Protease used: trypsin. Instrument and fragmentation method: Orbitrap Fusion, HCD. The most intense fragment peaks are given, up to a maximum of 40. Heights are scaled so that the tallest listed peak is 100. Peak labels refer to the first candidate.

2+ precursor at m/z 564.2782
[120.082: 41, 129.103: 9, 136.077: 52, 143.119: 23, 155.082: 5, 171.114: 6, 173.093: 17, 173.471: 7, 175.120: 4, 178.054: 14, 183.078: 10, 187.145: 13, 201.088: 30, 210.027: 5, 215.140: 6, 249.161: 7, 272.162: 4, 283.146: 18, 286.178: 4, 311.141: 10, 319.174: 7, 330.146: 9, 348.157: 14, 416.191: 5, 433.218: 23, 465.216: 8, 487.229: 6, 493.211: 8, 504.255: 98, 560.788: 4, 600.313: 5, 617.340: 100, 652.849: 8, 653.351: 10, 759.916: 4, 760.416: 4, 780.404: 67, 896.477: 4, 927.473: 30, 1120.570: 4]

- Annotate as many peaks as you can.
  175.120 y1, 319.174 y3, 433.218 y4, 504.255 y5, 617.340 y6, 780.404 y7, 927.473 y8, 201.088 b2, 348.157 b3, 416.191 y4-NH3, 487.229 y5-NH3, 600.313 y6-NH3, 183.078 b2-H2O, 330.146 b3-H2O, 493.211 b4-H2O, 173.093 a2, 283.146 int. FY-CO, 311.141 int. FY, 120.082 imm. F, 136.077 imm. Y

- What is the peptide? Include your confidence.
  EAFYLANSGR, 99%

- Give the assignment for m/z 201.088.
  Assignment for m/z 201.088: b2, i.e. the first 2 residues (EA), charge 1+.

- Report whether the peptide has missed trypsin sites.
  No missed cleavages.

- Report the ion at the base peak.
  m/z: 617.340 | Ion: y6 | Description: the last 6 residues (LANSGR), charge 1+

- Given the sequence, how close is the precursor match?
  Calc. m/z 564.2776, error +1.0 ppm.